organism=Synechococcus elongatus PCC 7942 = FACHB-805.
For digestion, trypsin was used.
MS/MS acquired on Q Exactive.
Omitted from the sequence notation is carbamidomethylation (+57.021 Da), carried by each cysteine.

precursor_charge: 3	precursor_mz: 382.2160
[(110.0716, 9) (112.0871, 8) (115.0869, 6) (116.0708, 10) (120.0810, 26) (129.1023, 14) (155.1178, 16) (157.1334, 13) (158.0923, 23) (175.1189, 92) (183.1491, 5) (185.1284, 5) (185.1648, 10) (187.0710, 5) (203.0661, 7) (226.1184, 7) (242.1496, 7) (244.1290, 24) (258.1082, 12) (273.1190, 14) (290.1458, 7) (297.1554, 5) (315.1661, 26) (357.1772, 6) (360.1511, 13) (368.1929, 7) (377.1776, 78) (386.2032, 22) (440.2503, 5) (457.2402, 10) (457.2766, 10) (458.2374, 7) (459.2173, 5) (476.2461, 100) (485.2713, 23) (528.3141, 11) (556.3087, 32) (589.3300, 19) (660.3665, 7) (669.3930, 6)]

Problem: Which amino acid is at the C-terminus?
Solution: Residue: arginine (R).

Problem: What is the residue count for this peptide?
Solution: Residue count: 11.

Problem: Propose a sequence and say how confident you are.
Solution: KDAAVAIVSDR
Reliability: confident
Runners-up: none

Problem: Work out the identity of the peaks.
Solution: immonium R-NH3 at 112.09 | internal AI-CO at 157.13 | y1-NH3 at 158.09 | y1 at 175.12 | internal AI at 185.13 | internal DA at 187.07 | internal SD at 203.07 | b2-H2O at 226.12 | internal AAV at 242.15 | b2 at 244.13 | internal DAA at 258.11 | y2-NH3 at 273.12 | y2 at 290.15 | b3-H2O at 297.16 | b3 at 315.17 | internal DAAV at 357.18 | y3-NH3 at 360.15 | b4-H2O at 368.19 | y3 at 377.18 | b4 at 386.20 | a5 at 457.28 | y4-H2O at 458.24 | y4-NH3 at 459.22 | y4 at 476.25 | b5 at 485.27 | a6 at 528.31 | b6 at 556.31 | y5 at 589.33 | y6 at 660.37 | b7 at 669.39

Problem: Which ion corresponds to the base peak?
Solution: The annotation at m/z 476.2461 is y4, which stands for the last 4 residues (VSDR), charge 1+.

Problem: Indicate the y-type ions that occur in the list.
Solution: y1, y2, y3, y4, y5 and y6.